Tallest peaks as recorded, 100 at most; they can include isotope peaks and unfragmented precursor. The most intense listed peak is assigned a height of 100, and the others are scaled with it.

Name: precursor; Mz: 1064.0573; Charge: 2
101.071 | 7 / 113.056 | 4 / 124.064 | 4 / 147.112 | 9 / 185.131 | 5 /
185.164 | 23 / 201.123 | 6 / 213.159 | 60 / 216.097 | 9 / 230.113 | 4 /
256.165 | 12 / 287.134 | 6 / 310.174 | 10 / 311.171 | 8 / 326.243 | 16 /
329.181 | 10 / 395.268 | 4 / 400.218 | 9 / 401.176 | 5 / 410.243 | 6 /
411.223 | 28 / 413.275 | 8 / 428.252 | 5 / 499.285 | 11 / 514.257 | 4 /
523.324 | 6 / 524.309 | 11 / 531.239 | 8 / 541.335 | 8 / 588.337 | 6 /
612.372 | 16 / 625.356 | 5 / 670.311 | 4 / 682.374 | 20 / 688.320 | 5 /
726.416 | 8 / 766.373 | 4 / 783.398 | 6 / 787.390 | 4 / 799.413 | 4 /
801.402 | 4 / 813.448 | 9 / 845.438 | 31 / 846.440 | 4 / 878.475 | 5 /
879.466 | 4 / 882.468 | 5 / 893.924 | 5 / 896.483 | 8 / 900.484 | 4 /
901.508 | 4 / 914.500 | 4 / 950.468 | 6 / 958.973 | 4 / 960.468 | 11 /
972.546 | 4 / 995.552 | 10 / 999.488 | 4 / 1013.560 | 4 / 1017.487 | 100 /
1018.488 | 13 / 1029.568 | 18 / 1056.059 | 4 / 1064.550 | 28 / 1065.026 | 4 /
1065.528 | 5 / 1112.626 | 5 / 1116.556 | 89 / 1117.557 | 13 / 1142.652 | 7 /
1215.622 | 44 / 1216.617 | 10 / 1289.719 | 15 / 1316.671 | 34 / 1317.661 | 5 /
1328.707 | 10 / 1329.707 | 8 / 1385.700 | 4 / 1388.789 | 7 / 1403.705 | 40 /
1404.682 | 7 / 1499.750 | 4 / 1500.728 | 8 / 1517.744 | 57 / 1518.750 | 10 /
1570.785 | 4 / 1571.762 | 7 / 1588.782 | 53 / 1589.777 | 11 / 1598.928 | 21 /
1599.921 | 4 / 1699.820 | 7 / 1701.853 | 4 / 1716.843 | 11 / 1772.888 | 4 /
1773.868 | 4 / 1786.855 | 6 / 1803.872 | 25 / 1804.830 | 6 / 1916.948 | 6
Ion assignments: 147.11 y1 | 185.13 b2 | 256.17 b3 | 588.34 y5 | 799.41 b8 | 1215.62 y11 | 1216.62 y11 M+1 | 1328.71 y12 | 1329.71 y12 M+1 | 1701.85 y15 | 1772.89 y16
Likeliest peptide: AIAVAC[+57.0215]NVLNDADLVNLVDK
Estimated confidence: fairly confident, 90%
Modified residues: carbamidomethylation on C6
Elemental formula: C91H155N25O31S
Error: -1.9 ppm
Share of listed intensity explained: 9%
Backbone bonds with an ion: 8 of 19
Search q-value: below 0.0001
Observed mass: 2126.100 Da
Order not fixed by the main ion series: A1-I2, C6-V8, N10-V15, N16-D19

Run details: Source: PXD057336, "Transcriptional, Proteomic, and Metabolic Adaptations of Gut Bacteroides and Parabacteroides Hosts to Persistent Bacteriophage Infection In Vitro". Proteolysis was carried out with trypsin. Mass spectrometer: Orbitrap Exploris 480. Fragmentation method: HCD.